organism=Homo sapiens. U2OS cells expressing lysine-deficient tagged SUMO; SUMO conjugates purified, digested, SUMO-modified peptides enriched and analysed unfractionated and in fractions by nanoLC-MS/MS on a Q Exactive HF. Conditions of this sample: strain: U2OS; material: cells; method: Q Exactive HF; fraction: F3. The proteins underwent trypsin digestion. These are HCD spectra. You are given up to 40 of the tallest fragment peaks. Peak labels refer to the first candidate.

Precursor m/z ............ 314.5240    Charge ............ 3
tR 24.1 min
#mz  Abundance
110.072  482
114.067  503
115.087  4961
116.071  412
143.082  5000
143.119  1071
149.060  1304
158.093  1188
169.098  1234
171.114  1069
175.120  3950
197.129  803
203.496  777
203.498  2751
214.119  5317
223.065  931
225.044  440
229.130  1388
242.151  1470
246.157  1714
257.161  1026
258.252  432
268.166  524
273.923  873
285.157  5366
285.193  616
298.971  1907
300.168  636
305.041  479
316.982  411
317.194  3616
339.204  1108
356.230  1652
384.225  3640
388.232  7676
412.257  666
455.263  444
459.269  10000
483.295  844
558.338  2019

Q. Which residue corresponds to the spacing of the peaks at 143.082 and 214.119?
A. The difference is 71.037, which corresponds to alanine (A), residue mass 71.037.

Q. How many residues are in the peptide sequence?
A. Its length is 11 residues.

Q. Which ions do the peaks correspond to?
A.
m/z 115.087: a2
m/z 143.082: b2
m/z 143.119: AV-CO internal
m/z 158.093: y1-NH3
m/z 171.114: AV internal
m/z 175.120: y1
m/z 214.119: b3
m/z 229.130: y2-NH3
m/z 242.151: AAV internal
m/z 246.157: y2
m/z 257.161: a4
m/z 285.157: b4
m/z 300.168: y3-NH3
m/z 317.194: y3
m/z 356.230: a5
m/z 384.225: b5
m/z 388.232: y4
m/z 459.269: y5
m/z 483.295: b6
m/z 558.338: y6

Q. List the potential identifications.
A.
1. AAAAVVAAAAR 0.99

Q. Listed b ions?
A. b2, b3, b4, b5 and b6.

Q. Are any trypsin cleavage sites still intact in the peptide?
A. Count: 0.

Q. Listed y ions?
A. y1, y2, y3, y4, y5 and y6.